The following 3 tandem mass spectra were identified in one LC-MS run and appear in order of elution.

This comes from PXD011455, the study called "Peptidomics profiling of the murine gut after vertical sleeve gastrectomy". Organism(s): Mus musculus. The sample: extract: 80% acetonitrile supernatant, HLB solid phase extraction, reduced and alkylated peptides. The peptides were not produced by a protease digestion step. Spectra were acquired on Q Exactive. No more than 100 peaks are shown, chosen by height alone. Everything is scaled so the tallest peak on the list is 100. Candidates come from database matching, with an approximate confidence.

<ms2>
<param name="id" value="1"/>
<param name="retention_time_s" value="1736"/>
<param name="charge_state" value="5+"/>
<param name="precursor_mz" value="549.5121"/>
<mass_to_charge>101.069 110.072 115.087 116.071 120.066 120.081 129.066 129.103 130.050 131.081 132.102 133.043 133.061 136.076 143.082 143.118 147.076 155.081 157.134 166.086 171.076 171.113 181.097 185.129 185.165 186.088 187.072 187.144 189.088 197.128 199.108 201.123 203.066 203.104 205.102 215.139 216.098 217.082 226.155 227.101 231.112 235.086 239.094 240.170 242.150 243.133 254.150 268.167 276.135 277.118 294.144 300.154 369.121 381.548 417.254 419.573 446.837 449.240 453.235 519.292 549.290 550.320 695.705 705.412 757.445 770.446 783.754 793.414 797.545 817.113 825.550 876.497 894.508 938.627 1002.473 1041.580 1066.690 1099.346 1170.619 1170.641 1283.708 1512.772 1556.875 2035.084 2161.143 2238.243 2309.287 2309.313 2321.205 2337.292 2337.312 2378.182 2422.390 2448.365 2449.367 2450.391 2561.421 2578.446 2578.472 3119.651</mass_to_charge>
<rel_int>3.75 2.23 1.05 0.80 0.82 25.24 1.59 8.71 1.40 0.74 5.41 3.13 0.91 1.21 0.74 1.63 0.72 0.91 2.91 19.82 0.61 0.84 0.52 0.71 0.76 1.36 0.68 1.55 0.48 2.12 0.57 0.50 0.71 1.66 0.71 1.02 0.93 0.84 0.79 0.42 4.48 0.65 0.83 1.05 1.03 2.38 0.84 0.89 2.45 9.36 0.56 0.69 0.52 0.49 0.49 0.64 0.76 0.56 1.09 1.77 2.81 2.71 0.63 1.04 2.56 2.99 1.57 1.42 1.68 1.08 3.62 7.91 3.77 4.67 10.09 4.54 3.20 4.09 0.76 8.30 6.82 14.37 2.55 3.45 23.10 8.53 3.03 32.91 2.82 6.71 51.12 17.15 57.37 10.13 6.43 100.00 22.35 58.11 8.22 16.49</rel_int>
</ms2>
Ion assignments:
- 166.086: y1
- 294.144: y2
- 185.129: b2
- 757.445: b6
- 894.508: b7
- 1041.580: b8
- 1170.619: b9
- 1283.708: b10
- 1512.772: b13
- 2238.243: b19
- 2337.312: b20
- 2450.391: b21
- 2578.446: b22
- 276.135: y2-H2O
- 277.118: y2-NH3
- 876.497: b7-H2O
- 2561.421: b22-NH3
- 157.134: a2
- 2309.313: a20
- 2422.390: a21
- 143.118: internal-LG-CO
- 171.113: internal-LG
- 186.088: internal-GQ
- 215.139: internal-EL-CO
- 242.150: internal-IQ
- 243.133: internal-EL
- 300.154: internal-ELG
- 110.072: immonium H
- 120.081: immonium F
- 133.043: immonium C(cam)
Putative peptide: AIKRC[Carbamidomethyl]KHFELGGDKKRKGQVIQF
How sure: 0.90
Mods: carbamidomethylation on C5
Chemical formula: C122H203N39O31S
Theoretical neutral mass: 2742.5228 Da
Protein's organism: Mus musculus
Measured neutral mass: 2742.524 Da

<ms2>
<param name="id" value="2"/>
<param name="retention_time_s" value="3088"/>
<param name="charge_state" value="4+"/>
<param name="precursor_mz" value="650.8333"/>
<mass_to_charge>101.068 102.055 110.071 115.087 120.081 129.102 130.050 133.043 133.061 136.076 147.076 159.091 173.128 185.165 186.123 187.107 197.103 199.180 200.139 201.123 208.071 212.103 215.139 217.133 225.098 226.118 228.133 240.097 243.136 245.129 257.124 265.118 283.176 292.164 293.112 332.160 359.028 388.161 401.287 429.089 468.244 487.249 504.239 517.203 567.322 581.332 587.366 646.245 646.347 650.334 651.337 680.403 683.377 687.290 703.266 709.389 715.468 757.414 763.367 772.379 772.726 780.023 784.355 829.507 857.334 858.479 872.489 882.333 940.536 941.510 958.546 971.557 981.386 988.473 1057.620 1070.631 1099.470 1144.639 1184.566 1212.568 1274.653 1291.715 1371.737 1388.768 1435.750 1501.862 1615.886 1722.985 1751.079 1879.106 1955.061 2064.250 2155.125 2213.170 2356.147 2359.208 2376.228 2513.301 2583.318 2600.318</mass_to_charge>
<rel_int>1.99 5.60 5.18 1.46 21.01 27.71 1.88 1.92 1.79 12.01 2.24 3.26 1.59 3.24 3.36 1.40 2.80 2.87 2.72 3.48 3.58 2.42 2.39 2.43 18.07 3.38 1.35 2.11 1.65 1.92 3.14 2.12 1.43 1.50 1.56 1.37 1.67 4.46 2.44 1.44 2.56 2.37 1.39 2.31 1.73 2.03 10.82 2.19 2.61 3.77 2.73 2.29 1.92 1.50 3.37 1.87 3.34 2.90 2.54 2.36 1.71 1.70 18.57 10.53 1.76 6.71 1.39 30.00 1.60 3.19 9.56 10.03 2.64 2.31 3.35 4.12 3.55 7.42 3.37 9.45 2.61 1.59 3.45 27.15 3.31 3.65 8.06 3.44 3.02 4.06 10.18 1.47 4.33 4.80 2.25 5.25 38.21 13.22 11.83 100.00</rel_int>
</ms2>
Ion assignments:
- 401.287: y3
- 587.366: y4
- 715.468: y5
- 829.507: y6
- 958.546: y7
- 1057.620: y8
- 1144.639: y9
- 1291.715: y10
- 1388.768: y11
- 1501.862: y12
- 1615.886: y13
- 872.489: y14++
- 1955.061: y17
- 2213.170: y19
- 2376.228: y20
- 2513.301: y21
- 225.098: b2
- 388.161: b3
- 517.203: b4
- 646.245: b5
- 703.266: b6
- 857.334: b8
- 1099.470: b10
- 1212.568: b11
- 2356.147: b20
- 940.536: y7-H2O
- 941.510: y7-NH3
- 1371.737: y11-NH3
- 2359.208: y20-NH3
- 763.367: b14-H2O++
- 197.103: a2
- 1184.566: a11
- 2600.318: precursor
- 186.123: internal-GK
- 187.107: internal-SV
- 200.139: internal-NL-CO
- 212.103: internal-GPG
- 217.133: internal-PF-CO
- 228.133: internal-NL
- 245.129: internal-PF
- 265.118: internal-YE-CO
- 283.176: internal-PGK
- 293.112: internal-YE
- 332.160: internal-PFS
- 102.055: immonium E
- 110.071: immonium H
- 120.081: immonium F
- 136.076: immonium Y
- 159.091: immonium W
Putative peptide: SHYEEGPGKNLPFSVENKWRLL
How sure: 0.90
Mods: none
Chemical formula: C119H178N32O34
Theoretical neutral mass: 2599.3183 Da
Protein's organism: Mus musculus
Measured neutral mass: 2599.304 Da

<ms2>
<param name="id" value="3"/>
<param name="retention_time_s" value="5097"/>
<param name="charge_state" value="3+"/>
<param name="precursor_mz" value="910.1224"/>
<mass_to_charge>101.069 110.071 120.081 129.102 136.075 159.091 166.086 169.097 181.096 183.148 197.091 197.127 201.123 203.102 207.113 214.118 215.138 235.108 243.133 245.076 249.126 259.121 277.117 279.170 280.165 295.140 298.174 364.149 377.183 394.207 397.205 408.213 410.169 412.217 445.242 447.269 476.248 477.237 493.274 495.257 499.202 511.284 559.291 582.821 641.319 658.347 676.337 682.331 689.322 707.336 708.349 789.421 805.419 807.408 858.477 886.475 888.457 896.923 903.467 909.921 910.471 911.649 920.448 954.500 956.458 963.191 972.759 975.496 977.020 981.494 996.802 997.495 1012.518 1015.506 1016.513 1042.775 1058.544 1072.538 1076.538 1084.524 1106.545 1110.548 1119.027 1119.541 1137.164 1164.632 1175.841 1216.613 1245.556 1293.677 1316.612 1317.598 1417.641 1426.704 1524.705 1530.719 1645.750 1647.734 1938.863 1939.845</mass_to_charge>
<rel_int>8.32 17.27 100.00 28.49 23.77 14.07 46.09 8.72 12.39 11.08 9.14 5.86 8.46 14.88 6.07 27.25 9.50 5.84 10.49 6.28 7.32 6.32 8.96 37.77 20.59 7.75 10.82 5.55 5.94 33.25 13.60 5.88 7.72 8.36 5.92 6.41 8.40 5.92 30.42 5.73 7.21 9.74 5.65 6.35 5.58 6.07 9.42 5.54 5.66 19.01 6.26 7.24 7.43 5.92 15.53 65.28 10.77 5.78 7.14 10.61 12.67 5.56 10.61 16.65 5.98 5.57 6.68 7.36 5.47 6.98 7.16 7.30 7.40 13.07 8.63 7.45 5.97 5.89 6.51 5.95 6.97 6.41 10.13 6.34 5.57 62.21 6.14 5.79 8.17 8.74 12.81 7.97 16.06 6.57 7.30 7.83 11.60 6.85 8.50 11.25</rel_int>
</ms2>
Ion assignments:
- 166.086: y1
- 279.170: y2
- 408.213: y3
- 954.500: y8
- 1164.632: y10
- 582.821: y10++
- 1293.677: y11
- 214.118: b2
- 412.217: b4
- 511.284: b5
- 658.347: b6
- 805.419: b7
- 920.448: b8
- 197.091: b2-NH3
- 394.207: b4-H2O
- 493.274: b5-H2O
- 641.319: b6-NH3
- 1015.506: b9-H2O
- 1417.641: b13-H2O
- 280.165: internal-PTV-H2O
- 298.174: internal-PTV
- 364.149: internal-SFE
- 397.205: internal-EPLG
- 410.169: internal-FFD
- 445.242: internal-PTVF
- 495.257: internal-TVFF
- 707.336: internal-PTVFFD
- 120.081: immonium F
- 1016.513: b9-H2O M+1
Putative peptide: VNPTVFFDITADDEPLGRVSFELF
How sure: 0.99
Mods: none
Chemical formula: C127H186N28O39
Theoretical neutral mass: 2727.3432 Da
Protein's organism: Mus musculus
Measured neutral mass: 2727.345 Da